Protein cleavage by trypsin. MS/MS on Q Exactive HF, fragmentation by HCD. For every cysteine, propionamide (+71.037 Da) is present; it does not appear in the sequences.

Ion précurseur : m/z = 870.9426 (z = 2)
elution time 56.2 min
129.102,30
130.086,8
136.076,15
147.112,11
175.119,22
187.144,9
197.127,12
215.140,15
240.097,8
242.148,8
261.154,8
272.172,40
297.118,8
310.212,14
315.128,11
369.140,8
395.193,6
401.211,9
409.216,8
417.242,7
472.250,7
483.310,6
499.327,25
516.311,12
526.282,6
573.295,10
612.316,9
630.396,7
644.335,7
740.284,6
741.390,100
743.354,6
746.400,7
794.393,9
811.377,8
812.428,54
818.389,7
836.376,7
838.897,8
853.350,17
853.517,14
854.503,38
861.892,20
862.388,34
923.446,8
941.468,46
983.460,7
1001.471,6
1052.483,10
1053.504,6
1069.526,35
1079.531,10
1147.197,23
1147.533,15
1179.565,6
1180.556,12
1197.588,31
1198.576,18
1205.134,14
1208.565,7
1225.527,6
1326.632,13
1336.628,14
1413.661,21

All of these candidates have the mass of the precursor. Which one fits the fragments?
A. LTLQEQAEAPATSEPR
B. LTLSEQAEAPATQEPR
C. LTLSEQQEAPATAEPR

The answer is C. Matching b and y ions: 5 for A, 8 for B and 14 for C.

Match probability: 99%
Peak assignments:
y1: 175.119
a2: 187.144
b2-H2O: 197.127
b2: 215.140
y2: 272.172
b3-H2O: 310.212
y3: 401.211
y4: 472.250
b5-H2O: 526.282
y5: 573.295
y6: 644.335
y7: 741.390
y8: 812.428
y9: 941.468
b9-NH3: 983.460
y10: 1069.526
b10-H2O: 1079.531
y11-H2O: 1179.565
y11-NH3: 1180.556
y11: 1197.588
y12: 1326.632
y13: 1413.661